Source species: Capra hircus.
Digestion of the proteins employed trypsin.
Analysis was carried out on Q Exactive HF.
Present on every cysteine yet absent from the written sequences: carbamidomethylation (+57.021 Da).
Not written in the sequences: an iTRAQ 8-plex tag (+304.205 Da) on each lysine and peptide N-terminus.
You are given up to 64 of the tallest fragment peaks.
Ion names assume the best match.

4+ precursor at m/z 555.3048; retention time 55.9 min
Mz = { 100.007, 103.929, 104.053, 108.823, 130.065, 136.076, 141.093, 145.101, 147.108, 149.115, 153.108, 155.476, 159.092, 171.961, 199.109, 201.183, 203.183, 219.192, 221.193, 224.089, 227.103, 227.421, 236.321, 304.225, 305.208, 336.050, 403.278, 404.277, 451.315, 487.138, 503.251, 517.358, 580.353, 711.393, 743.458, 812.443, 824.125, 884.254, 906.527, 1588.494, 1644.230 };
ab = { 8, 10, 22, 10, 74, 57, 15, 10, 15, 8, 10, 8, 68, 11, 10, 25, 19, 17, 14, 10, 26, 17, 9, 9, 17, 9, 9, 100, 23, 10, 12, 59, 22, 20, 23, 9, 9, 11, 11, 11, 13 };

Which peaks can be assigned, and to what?
451.315 is y1 +K, 580.353 is y2 +E, 711.393 is y3 +M, 812.443 is y4 +T, 404.277 is b1 +V, 517.358 is b2 +L, 743.458 is b4 +PE, 906.527 is b5 +Y, 227.103 is int. PE, 104.053 is M immonium, 136.076 is Y immonium, 159.092 is W immonium, 305.208 is tag ion

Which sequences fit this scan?
  VLPEYLSNWTMEK (secure)

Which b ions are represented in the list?
b1, b2, b4 and b5.